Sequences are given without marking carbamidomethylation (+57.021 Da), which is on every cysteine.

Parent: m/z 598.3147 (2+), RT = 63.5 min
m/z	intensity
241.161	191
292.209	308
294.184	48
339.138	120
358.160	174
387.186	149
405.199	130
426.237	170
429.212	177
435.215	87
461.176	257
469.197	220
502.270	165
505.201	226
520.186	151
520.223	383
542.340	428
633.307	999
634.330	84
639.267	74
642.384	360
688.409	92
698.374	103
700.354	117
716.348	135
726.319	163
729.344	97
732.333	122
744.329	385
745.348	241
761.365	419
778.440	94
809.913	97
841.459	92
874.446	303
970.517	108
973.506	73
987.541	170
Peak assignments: y3 at 405.199; y4 at 520.223; y5 at 633.307; y6 at 761.365; y7 at 874.446; y8 at 987.541; y3-H2O at 387.186; y6-NH3 at 744.329; y7-NH3++ at 429.212; y8-NH3 at 970.517; a3 at 294.184; IDE internal at 358.160
Rank 1: (pyro)-QPLLQIDEEK
Confidence in the match: 99%
Lower-ranked matches: none in contention
Mods: cyclisation to pyroglutamate on the N-terminus
Elemental formula: C53H86N12O19
Error: +1.4 ppm
Intensity explained: 45%
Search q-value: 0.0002
Taxon: Escherichia coli
Stretches of unproven order: Q1-P2, E8-K10

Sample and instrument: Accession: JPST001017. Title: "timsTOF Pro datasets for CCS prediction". Species sampled: Escherichia coli. Experimental condition: run type: fraction series; extract: tryptic digest, SCX StageTip fractionation; fraction: SCX fraction 2. The peptides result from digestion with trypsin. Measurements were performed with timsTOF Pro as the instrument.